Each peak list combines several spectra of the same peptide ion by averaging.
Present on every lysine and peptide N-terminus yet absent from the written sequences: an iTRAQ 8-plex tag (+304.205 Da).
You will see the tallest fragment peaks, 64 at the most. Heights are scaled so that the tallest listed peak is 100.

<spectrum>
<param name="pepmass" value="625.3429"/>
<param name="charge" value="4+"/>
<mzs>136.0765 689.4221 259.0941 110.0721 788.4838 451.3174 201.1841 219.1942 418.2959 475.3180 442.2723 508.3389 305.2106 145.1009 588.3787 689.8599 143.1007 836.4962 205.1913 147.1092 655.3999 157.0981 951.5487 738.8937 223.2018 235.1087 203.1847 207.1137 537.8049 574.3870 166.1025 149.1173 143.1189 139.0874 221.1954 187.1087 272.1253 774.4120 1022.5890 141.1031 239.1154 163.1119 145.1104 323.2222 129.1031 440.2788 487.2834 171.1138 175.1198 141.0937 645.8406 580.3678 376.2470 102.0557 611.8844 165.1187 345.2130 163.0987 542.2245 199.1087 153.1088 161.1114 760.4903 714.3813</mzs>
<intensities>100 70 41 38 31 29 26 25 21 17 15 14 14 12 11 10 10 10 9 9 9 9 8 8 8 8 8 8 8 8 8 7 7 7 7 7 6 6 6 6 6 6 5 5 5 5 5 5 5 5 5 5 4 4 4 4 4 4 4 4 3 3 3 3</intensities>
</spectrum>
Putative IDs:
1. LGVDVYAVSTDTHFTHK (confident)
Elemental formula: C99[13C]14H176N28[15N]2O33 | Bonds covered: 14 of 16 | Protein match: Alkyl hydroperoxide reductase C (ahpC, P0AE08) | Residues the ladder does not order: V8-S9, T10-D11
Identified fragments: 110.0721: immonium H; 129.1031: int(GV-CO); 136.0765: immonium Y; 143.1189: int(AV-CO); 157.0981: int(GV); 171.1138: int(AV); 187.1087: int(VS); 207.1137: int(YA-CO); 235.1087: int(YA); 239.1154: int(TH); 272.1253: int(GVD); 305.2106: cleaved tag; 345.2130: y3++; 418.2959: b1+; 451.3174: y1+; 475.3180: b2+; 487.2834: y5++; 537.8049: y6++; 574.3870: b3+; 588.3787: y2+; 645.8406: y8++; 689.4221: b4+; 738.8937: y10++; 760.4903: a5+; 774.4120: y11++; 788.4838: b5+; 836.4962: y4+; 951.5487: b6+; 1022.5890: b7+

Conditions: The sample was sourced from Escherichia coli. Fragmented using HCD.